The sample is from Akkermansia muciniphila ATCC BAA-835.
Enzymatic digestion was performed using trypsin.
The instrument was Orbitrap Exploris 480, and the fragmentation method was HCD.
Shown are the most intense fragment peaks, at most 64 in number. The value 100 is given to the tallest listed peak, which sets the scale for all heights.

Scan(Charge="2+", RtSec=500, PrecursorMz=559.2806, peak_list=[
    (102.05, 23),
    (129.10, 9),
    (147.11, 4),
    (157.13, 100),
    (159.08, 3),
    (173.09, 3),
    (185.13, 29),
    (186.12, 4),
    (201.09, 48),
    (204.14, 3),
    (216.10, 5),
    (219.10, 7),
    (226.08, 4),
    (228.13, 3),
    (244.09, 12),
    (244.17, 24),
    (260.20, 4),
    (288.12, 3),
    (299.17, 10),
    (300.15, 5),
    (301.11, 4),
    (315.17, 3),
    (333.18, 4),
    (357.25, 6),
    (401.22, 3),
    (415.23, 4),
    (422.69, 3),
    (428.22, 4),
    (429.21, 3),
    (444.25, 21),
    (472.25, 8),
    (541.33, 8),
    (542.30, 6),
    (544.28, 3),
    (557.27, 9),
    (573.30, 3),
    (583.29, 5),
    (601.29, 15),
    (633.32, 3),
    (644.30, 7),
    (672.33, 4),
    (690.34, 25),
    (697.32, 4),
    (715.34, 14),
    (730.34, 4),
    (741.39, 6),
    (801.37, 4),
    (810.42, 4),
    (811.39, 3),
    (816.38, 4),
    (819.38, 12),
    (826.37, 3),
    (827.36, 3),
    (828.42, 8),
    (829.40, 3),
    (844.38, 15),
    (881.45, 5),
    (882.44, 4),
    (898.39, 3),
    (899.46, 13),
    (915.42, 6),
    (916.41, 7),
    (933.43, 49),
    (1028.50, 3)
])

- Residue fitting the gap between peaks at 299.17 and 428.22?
  The separation is 129.05, consistent with glutamate (E) at residue mass 129.04.

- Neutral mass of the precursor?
  1116.547 Da, i.e. (m/z − 1.00728) × 2.

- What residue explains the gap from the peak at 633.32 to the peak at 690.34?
  Taking the difference yields 57.02, in agreement with glycine (G), residue mass 57.02.

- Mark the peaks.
  102.05 is Imm-E; 157.13 is a2; 159.08 is internal AS; 185.13 is b2; 186.12 is internal GK; 201.09 is y2-H2O; 216.10 is internal GAS; 219.10 is y2; 226.08 is internal NE-H2O; 228.13 is internal IN; 244.09 is internal NE; 288.12 is internal SAE; 299.17 is b3; 301.11 is internal NEG; 315.17 is internal EGK; 428.22 is b4; 429.21 is internal NEGK; 633.32 is y7; 672.33 is y8-H2O; 690.34 is y8; 741.39 is b8; 801.37 is y9-H2O; 810.42 is b9-H2O; 811.39 is b9-NH3; 819.38 is y9; 828.42 is b9; 881.45 is b10-H2O; 899.46 is b10; 915.42 is y10-H2O; 916.41 is y10-H2O M+1; 933.43 is y10; 1028.50 is b11

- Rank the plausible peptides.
  AINEGKGASAEA
Probability: 99%